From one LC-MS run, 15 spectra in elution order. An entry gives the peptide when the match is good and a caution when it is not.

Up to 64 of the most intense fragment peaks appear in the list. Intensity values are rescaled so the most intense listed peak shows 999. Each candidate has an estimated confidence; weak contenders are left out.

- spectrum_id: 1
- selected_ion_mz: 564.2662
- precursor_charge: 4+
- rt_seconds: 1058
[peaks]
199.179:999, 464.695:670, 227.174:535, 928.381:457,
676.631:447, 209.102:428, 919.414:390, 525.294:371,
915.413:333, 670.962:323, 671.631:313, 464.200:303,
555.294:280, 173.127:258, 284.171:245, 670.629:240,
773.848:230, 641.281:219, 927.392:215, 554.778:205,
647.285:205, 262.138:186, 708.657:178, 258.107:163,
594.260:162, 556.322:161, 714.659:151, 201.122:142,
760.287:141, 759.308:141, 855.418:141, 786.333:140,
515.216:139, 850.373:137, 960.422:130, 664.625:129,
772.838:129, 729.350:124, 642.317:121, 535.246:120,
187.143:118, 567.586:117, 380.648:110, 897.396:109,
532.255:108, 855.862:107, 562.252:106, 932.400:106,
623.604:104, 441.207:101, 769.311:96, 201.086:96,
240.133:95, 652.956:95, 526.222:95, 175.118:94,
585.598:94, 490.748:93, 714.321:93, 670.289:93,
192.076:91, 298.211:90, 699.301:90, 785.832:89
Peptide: ILAADAH(ox)GAHGTAHGESAEASHK
Assignment confidence: 0.35
Close rivals: -
Explained peaks:
284.17: y2
642.32: y6
729.35: y7
915.41: y9
562.25: y11++
773.85: y16++
850.37: y17++
652.96: y20+++
676.63: y21+++
714.32: y22+++
227.17: b2
298.21: b3
897.40: y9-H2O
199.18: a2
258.11: AAD internal
714.66: y22+++ isotope

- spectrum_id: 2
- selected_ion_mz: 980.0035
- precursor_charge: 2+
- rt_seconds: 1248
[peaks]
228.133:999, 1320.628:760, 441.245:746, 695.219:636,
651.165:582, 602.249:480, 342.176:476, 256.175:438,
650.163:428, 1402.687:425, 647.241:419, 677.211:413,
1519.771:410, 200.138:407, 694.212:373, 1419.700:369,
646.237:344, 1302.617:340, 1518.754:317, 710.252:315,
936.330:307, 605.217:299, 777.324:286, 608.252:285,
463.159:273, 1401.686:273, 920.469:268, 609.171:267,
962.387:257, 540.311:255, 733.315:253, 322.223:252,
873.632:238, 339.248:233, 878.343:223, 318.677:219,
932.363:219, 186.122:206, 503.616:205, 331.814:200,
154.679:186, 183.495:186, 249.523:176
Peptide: NLNVVVGSEH(ox)THGAQKPR
Assignment confidence: 0.15
Close rivals: NLNVVVGSEHTH(ox)GAQKPR (0.15); NLNVVVGSEHTHGAQKP(ox)R (0.05)
Explained peaks for the leading candidate:
1320.63: y12
1419.70: y13
228.13: b2
342.18: b3
441.25: b4
540.31: b5
1302.62: y12-H2O
1401.69: y13-H2O
1402.69: y13-NH3
200.14: a2

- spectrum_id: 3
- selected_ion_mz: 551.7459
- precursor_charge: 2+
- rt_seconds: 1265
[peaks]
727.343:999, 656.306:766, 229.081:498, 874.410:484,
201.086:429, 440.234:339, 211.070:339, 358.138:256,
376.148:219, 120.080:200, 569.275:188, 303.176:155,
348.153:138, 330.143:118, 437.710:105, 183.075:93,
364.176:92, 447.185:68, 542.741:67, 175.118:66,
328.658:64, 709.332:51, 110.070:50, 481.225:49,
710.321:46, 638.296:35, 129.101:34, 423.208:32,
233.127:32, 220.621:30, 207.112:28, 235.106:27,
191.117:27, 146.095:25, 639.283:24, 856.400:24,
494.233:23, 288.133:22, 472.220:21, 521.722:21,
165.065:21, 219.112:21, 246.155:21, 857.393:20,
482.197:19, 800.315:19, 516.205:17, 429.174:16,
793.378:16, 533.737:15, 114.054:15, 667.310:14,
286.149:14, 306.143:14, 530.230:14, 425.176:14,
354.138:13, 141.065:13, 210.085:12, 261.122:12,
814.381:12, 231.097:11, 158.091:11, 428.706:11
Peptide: (+26)-DSFASEHGAR
Assignment confidence: 0.85
Close rivals: -
Explained peaks:
175.12: y1
246.16: y2
303.18: y3
440.23: y4
569.28: y5
656.31: y6
328.66: y6++
727.34: y7
364.18: y7++
874.41: y8
437.71: y8++
481.23: y9++
229.08: b2
376.15: b3
447.19: b4
800.32: b7
429.17: b8++
158.09: y1-NH3
286.15: y3-NH3
423.21: y4-NH3
638.30: y6-H2O
639.28: y6-NH3
709.33: y7-H2O
710.32: y7-NH3
856.40: y8-H2O
857.39: y8-NH3
428.71: y8-H2O++
472.22: y9-H2O++
211.07: b2-H2O
358.14: b3-H2O
516.21: b5-H2O
114.05: a1
201.09: a2
348.15: a3
542.74: prec-H2O++
191.12: FA-CO internal
207.11: SF-CO internal
219.11: FA internal
235.11: SF internal
288.13: SFA-H2O internal
306.14: SFA internal
354.14: SEH internal
425.18: ASEH internal
110.07: H immonium
120.08: F immonium

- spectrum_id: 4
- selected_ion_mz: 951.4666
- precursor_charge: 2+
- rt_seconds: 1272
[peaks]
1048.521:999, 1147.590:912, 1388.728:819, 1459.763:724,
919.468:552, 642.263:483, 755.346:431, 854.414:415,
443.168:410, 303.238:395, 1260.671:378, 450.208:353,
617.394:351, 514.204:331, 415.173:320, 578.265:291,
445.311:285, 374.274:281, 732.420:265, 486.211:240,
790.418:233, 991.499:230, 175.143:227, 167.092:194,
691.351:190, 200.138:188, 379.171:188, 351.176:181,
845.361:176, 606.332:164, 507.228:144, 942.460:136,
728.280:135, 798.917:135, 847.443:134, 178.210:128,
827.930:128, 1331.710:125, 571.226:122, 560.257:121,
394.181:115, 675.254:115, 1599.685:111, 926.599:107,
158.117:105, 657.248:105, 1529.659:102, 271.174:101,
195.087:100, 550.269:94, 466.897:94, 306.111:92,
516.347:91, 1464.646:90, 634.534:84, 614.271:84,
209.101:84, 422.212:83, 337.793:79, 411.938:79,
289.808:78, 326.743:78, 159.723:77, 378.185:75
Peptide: TM(ox)GHAGAIVGGSDDTAAAKK(me2)
Assignment confidence: 0.80
Close rivals: TM(ox)GHAGAIVGGSDDTAAAK(me2)K (0.10)
Explained peaks for the leading candidate:
175.14: y1
303.24: y2
374.27: y3
445.31: y4
516.35: y5
617.39: y6
732.42: y7
847.44: y8
991.50: y10
1048.52: y11
1147.59: y12
1260.67: y13
1331.71: y14
1388.73: y15
1459.76: y16
798.92: y17++
306.11: b3
443.17: b4
514.20: b5
571.23: b6
642.26: b7
755.35: b8
854.41: b9
1599.69: b18
158.12: y1-NH3
379.17: b4-CH4SO
450.21: b5-CH4SO
507.23: b6-CH4SO
578.27: b7-CH4SO
691.35: b8-CH4SO
790.42: b9-CH4SO
415.17: a4
486.21: a5
614.27: a7
919.47: prec-CH4SO++
942.46: prec-H2O++
167.09: GH-CO internal
195.09: GH internal
200.14: AK internal
209.10: HA internal
271.17: AAK internal

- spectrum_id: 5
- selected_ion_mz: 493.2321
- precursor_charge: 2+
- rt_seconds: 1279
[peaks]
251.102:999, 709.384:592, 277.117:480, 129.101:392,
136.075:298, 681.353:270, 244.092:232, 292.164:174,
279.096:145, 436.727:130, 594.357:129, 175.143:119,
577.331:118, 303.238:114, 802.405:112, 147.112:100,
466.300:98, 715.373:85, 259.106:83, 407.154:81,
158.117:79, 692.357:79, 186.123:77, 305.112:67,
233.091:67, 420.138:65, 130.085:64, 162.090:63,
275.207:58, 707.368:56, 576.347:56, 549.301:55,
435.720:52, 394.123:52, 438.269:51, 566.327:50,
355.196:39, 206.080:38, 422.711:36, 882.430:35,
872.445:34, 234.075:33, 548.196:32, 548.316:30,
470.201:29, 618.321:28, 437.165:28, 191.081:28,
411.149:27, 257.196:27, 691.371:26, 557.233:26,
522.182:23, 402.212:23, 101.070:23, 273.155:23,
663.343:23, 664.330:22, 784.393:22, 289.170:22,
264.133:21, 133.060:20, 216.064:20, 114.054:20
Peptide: (+26)-DYDQYKK
Assignment confidence: 0.80
Close rivals: -
Explained peaks:
147.11: y1
275.21: y2
438.27: y3
566.33: y4
681.35: y5
422.71: y6++
305.11: b2
420.14: b3
548.20: b4
129.10: y1-H2O
130.09: y1-NH3
257.20: y2-H2O
548.32: y4-H2O
549.30: y4-NH3
663.34: y5-H2O
664.33: y5-NH3
114.05: a1
277.12: a2
407.15: YDQ internal
101.07: Q immonium
136.08: Y immonium

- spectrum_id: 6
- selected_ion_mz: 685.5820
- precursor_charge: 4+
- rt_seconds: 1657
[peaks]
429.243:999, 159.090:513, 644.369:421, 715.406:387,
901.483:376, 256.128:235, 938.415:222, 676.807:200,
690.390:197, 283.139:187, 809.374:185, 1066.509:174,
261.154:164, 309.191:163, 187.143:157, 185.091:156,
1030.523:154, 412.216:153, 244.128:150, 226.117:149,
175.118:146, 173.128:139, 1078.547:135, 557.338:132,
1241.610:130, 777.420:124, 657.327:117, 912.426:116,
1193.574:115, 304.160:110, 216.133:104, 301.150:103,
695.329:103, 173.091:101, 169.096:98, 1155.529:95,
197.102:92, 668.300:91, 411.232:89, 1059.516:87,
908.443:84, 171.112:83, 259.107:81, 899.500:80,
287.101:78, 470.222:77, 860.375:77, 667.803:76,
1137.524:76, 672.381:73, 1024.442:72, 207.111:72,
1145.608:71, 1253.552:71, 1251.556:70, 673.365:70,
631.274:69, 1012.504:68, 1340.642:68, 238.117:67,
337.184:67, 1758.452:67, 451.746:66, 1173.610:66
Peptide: (+26)-AGTVDTKAEQEDKFYEWASKPANK
Assignment confidence: 0.90
Close rivals: -
Explained peaks:
261.15: y2
429.24: y4
557.34: y5
644.37: y6
715.41: y7
901.48: y8
1030.52: y9
256.13: b3
470.22: b5
244.13: y2-NH3
411.23: y4-H2O
412.22: y4-NH3
912.43: y15-NH3++
238.12: b3-H2O
337.18: b4-H2O
1253.55: b12-H2O
169.10: PA internal
216.13: SK internal
283.14: PAN internal
159.09: W immonium

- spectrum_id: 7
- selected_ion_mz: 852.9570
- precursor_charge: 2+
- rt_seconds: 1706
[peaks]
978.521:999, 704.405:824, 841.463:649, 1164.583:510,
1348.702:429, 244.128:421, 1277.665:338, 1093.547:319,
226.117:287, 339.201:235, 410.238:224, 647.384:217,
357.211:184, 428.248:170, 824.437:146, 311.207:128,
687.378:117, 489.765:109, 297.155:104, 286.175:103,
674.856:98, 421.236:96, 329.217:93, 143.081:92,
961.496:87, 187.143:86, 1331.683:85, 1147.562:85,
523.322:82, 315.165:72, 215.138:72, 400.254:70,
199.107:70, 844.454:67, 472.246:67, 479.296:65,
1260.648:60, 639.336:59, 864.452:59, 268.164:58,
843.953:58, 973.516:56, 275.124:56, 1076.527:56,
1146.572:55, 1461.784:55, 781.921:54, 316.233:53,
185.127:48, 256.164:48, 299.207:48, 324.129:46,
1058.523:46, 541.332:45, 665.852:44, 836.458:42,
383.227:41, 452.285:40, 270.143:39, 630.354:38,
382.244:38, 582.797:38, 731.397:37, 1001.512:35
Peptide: AATIALADHHGPAYLR(me2)
Assignment confidence: 0.90
Close rivals: -
Explained peaks:
316.23: y2
479.30: y3
647.38: y5
704.41: y6
841.46: y7
978.52: y8
489.77: y8++
1093.55: y9
1164.58: y10
582.80: y10++
1277.67: y11
639.34: y11++
1348.70: y12
674.86: y12++
1461.78: y13
731.40: y13++
781.92: y14++
143.08: b2
244.13: b3
357.21: b4
428.25: b5
541.33: b6
864.45: b9
1001.51: b10
1058.52: b11
299.21: y2-NH3
630.35: y5-NH3
687.38: y6-NH3
824.44: y7-NH3
961.50: y8-NH3
1076.53: y9-NH3
1146.57: y10-H2O
1147.56: y10-NH3
1260.65: y11-NH3
1331.68: y12-NH3
665.85: y12-H2O++
226.12: b3-H2O
339.20: b4-H2O
410.24: b5-H2O
523.32: b6-H2O
329.22: a4
400.25: a5
836.46: a9
973.52: a10
843.95: prec-H2O++
185.13: IA internal
187.14: TI-CO internal
215.14: TI internal
256.16: ALA internal
268.16: ATI-H2O internal
275.12: HH internal
286.18: ATI internal
324.13: ADH internal
844.45: prec-H2O++ isotope

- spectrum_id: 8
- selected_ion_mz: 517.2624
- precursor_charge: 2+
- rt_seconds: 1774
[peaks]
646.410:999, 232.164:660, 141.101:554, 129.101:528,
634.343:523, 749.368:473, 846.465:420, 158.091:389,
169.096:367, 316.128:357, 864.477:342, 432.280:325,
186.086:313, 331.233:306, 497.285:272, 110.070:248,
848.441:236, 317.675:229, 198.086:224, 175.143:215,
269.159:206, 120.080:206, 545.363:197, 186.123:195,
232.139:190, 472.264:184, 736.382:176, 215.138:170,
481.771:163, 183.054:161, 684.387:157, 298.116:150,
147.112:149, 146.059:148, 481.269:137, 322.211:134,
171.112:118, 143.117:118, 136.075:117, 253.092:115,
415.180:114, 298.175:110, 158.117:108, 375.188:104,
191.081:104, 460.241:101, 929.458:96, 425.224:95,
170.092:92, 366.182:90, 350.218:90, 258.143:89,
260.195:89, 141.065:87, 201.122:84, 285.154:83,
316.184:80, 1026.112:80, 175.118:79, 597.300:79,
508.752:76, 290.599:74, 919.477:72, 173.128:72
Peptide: NAVDHFFR(me2)
Assignment confidence: 0.75
Close rivals: -
Explained peaks:
350.22: y2
497.29: y3
634.34: y4
317.68: y4++
749.37: y5
375.19: y5++
848.44: y6
919.48: y7
460.24: y7++
186.09: b2
285.15: b3
186.12: y1-NH3
366.18: y5-H2O++
158.09: a2
508.75: prec-NH3++
110.07: H immonium
120.08: F immonium

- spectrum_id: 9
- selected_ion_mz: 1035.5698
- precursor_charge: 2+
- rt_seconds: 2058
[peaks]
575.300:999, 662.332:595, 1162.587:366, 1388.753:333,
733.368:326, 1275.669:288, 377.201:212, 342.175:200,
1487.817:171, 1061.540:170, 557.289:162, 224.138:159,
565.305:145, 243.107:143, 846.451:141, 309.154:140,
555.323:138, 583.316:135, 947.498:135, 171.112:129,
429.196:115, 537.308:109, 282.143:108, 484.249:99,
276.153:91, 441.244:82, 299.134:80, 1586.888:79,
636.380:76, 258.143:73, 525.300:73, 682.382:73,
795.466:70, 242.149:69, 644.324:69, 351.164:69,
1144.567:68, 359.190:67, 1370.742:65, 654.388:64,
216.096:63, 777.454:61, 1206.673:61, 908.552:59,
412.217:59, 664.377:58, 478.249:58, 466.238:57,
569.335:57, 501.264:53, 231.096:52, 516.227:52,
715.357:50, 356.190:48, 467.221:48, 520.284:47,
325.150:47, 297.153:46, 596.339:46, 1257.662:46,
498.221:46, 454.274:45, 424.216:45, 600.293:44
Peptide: AK(ac)GGQVVLLTNTLASPTTEK
Assignment confidence: 0.50
Close rivals: (ac)-AKGGQVVLLTNTLASPTTEK (0.40)
Explained peaks for the leading candidate:
276.15: y2
377.20: y3
478.25: y4
575.30: y5
662.33: y6
733.37: y7
846.45: y8
947.50: y9
1061.54: y10
1162.59: y11
1275.67: y12
1388.75: y13
1487.82: y14
1586.89: y15
242.15: b2
356.19: b4
484.25: b5
583.32: b6
682.38: b7
795.47: b8
908.55: b9
258.14: y2-H2O
359.19: y3-H2O
557.29: y5-H2O
644.32: y6-H2O
715.36: y7-H2O
1144.57: y11-H2O
1257.66: y12-H2O
1370.74: y13-H2O
224.14: b2-H2O
282.14: b3-NH3
466.24: b5-H2O
467.22: b5-NH3
565.31: b6-H2O
664.38: b7-H2O
777.45: b8-H2O
1206.67: b12-H2O
555.32: a6
654.39: a7
216.10: TN internal
231.10: TE internal
243.11: GGQ internal
342.18: GGQV internal
429.20: PTTE internal

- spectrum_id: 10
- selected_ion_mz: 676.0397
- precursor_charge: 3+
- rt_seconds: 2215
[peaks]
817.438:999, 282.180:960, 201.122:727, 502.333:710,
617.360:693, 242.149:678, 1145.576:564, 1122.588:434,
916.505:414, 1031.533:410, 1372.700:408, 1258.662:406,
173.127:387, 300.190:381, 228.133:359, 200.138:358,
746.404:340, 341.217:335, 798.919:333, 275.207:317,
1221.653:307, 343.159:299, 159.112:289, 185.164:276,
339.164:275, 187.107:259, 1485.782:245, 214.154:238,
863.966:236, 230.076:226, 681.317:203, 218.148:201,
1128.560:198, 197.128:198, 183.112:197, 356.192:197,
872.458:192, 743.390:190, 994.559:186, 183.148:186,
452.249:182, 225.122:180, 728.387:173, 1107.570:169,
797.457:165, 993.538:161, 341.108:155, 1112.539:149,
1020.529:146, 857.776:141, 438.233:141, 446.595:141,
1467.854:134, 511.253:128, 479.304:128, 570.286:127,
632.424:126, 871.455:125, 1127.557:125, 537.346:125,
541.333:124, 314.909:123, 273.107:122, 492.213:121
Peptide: ISVIQLNLNDVAEN(deam)NLKK
Assignment confidence: 0.95
Close rivals: -
Explained peaks:
275.21: y2
502.33: y4
617.36: y5
746.40: y6
817.44: y7
916.51: y8
1031.53: y9
1145.58: y10
1258.66: y11
1372.70: y12
1485.78: y13
743.39: y13++
863.97: y15++
201.12: b2
300.19: b3
541.33: b5
728.39: y6-H2O
1127.56: y10-H2O
798.92: y14-NH3++
183.11: b2-H2O
282.18: b3-H2O
173.13: a2
159.11: SV-CO internal
187.11: SV internal
200.14: LN-CO internal
214.15: IQ-CO internal
228.13: LN internal
230.08: ND internal
242.15: IQ internal
341.22: VIQ internal
343.16: LND internal
356.19: QLN internal

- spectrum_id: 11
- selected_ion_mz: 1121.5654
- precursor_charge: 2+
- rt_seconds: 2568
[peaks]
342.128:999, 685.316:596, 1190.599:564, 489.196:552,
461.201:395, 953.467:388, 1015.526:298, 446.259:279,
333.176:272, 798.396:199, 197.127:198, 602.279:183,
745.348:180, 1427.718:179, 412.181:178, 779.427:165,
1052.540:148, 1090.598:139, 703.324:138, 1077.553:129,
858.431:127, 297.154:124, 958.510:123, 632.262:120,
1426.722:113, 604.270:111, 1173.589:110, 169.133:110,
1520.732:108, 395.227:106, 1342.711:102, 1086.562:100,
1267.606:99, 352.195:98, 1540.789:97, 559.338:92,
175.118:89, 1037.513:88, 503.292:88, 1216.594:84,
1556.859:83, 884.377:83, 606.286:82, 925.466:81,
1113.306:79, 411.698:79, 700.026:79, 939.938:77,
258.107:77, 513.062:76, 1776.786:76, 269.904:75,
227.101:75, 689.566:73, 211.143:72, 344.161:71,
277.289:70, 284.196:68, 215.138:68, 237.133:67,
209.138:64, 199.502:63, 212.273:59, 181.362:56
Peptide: (+26)-EADFITLHVPAQDGYIIGEK
Assignment confidence: 0.90
Close rivals: -
Explained peaks:
333.18: y3
446.26: y4
559.34: y5
779.43: y7
1190.60: y11
1426.72: y13
227.10: b2
342.13: b3
489.20: b4
602.28: b5
703.32: b6
953.47: b8
1052.54: b9
1520.73: b14
685.32: b6-H2O
798.40: b7-H2O
461.20: a4
169.13: VP-CO internal
197.13: VP internal
209.14: HV-CO internal
215.14: IT internal
237.13: HV internal
284.20: IIG internal
297.15: PAQ internal
352.20: TLH internal
412.18: PAQD internal
632.26: PAQDGY internal
1427.72: y13 isotope

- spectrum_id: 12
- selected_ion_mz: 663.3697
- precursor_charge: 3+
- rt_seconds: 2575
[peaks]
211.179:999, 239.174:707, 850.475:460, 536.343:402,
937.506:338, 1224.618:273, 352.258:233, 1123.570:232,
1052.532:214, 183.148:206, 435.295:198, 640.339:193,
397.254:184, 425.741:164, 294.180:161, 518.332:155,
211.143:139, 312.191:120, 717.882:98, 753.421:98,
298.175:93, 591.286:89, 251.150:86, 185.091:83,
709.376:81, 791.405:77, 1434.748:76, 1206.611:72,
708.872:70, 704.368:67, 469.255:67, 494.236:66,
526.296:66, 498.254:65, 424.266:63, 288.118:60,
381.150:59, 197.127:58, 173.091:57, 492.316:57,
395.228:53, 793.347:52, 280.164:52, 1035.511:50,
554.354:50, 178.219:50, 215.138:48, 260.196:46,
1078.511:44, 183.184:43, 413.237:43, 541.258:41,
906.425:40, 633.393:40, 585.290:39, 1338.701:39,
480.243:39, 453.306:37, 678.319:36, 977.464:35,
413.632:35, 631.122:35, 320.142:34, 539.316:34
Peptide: (+26)-IVLTTPLTADSPINEHLK
Assignment confidence: 0.90
Close rivals: -
Explained peaks:
260.20: y2
397.25: y3
526.30: y4
640.34: y5
753.42: y6
850.48: y7
425.74: y7++
937.51: y8
469.26: y8++
1052.53: y9
1123.57: y10
1224.62: y11
1434.75: y13
717.88: y13++
239.17: b2
352.26: b3
453.31: b4
554.35: b5
1035.51: y9-NH3
1206.61: y11-H2O
708.87: y13-H2O++
435.30: b4-H2O
536.34: b5-H2O
633.39: b6-H2O
211.18: a2
173.09: TA internal
183.15: PL-CO internal
185.09: SP internal
197.13: LT-H2O internal
211.14: PL internal
215.14: LT internal
251.15: HL internal
280.16: SPI-H2O internal
288.12: TAD internal
294.18: TPL-H2O internal
298.18: SPI internal
312.19: TPL internal
381.15: NEH internal
413.24: LTTP internal
494.24: INEH internal
498.25: PLTAD internal
585.29: PLTADS internal
591.29: PINEH internal
704.37: PINEHL internal
709.38: y13-H2O++ isotope

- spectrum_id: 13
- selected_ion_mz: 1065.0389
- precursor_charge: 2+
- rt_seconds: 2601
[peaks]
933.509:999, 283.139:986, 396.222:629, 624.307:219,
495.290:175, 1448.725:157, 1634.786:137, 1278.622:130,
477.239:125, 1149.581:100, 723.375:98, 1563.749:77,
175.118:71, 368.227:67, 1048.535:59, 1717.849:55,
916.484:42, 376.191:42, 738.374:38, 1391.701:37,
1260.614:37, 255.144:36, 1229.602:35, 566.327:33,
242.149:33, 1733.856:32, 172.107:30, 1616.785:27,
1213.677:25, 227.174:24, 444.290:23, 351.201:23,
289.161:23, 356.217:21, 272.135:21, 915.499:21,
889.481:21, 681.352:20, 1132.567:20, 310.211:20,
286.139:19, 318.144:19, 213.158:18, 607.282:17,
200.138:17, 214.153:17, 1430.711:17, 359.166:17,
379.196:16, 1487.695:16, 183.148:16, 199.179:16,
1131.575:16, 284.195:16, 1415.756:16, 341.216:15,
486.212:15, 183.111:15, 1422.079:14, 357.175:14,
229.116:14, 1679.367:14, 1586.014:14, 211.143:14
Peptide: (+26)-GAQLVADGLETDPIVFTSNR
Assignment confidence: 0.90
Close rivals: -
Explained peaks:
175.12: y1
289.16: y2
376.19: y3
477.24: y4
624.31: y5
723.38: y6
933.51: y8
1048.54: y9
1149.58: y10
1278.62: y11
1391.70: y12
1448.73: y13
1563.75: y14
1634.79: y15
1733.86: y16
283.14: b3
396.22: b4
495.29: b5
566.33: b6
681.35: b7
738.37: b8
272.14: y2-NH3
359.17: y3-NH3
607.28: y5-NH3
915.50: y8-H2O
916.48: y8-NH3
1131.58: y10-H2O
1132.57: y10-NH3
1260.61: y11-H2O
1430.71: y13-H2O
1616.79: y15-H2O
379.20: b4-NH3
255.14: a3
368.23: a4
183.15: PI-CO internal
211.14: PI internal
213.16: LV internal
214.15: QL-CO internal
242.15: QL internal
284.20: LVA internal
286.14: VAD internal
310.21: PIV internal
341.22: QLV internal
357.18: ADGL internal

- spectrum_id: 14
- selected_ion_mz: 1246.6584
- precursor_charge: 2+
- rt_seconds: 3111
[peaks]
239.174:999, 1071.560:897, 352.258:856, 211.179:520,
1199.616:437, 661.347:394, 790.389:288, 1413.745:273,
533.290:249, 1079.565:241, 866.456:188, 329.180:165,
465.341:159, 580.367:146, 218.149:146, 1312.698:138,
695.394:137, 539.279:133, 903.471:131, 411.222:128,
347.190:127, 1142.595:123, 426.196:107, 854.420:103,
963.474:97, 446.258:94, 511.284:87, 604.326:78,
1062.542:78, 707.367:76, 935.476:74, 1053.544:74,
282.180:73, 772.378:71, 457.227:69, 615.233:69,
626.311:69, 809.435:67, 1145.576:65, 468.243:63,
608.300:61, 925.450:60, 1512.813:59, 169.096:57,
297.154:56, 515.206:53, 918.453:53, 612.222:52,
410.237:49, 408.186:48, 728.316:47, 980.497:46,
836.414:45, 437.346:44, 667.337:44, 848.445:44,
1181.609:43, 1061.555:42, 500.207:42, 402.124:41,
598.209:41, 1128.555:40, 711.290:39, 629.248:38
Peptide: (+26)-VLLLDDNGNVTLGAPAIEGASVEAK
Assignment confidence: 0.90
Close rivals: -
Explained peaks:
218.15: y2
347.19: y3
446.26: y4
533.29: y5
604.33: y6
661.35: y7
790.39: y8
903.47: y9
1071.56: y11
1142.60: y12
1199.62: y13
1312.70: y14
1413.75: y15
1512.81: y16
239.17: b2
352.26: b3
465.34: b4
580.37: b5
695.39: b6
809.44: b7
866.46: b8
980.50: b9
1079.57: b10
329.18: y3-H2O
772.38: y8-H2O
1053.54: y11-H2O
1181.61: y13-H2O
848.45: b8-H2O
963.47: b9-NH3
1061.56: b10-H2O
1062.54: b10-NH3
211.18: a2
437.35: a4
169.10: AP internal
282.18: PAI internal
297.15: GAPA internal
402.12: DDNG internal
411.22: PAIE internal
457.23: LLDD internal
468.24: PAIEG internal
539.28: PAIEGA internal

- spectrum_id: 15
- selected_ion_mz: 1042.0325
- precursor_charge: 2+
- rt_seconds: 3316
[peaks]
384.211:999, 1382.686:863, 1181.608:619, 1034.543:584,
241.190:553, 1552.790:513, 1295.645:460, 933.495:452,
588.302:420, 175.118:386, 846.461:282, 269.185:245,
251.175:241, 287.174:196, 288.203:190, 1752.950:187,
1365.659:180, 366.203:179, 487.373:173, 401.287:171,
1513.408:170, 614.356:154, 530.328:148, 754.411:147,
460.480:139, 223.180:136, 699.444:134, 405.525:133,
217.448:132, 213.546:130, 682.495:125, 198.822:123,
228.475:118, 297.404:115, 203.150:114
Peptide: (ac)-ILDFGLSNFTSSQTELIR
Assignment confidence: 0.85
Close rivals: -
Explained peaks:
175.12: y1
288.20: y2
401.29: y3
530.33: y4
846.46: y7
933.50: y8
1034.54: y9
1181.61: y10
1295.65: y11
1382.69: y12
1552.79: y14
269.19: b2
384.21: b3
588.30: b5
1365.66: y12-NH3
251.18: b2-H2O
366.20: b3-H2O
241.19: a2

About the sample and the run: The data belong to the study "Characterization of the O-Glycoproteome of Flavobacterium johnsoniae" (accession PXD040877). The biological material was derived from Flavobacterium johnsoniae UW101. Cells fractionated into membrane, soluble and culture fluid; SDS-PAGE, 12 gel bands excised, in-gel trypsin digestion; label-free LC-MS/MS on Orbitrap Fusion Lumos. Sample details: strain: UW101; material: soluble fraction; extract: SDS-PAGE gel bands, trypsin digest. Proteins were digested with trypsin. What were the spectra measured on? Orbitrap Fusion Lumos.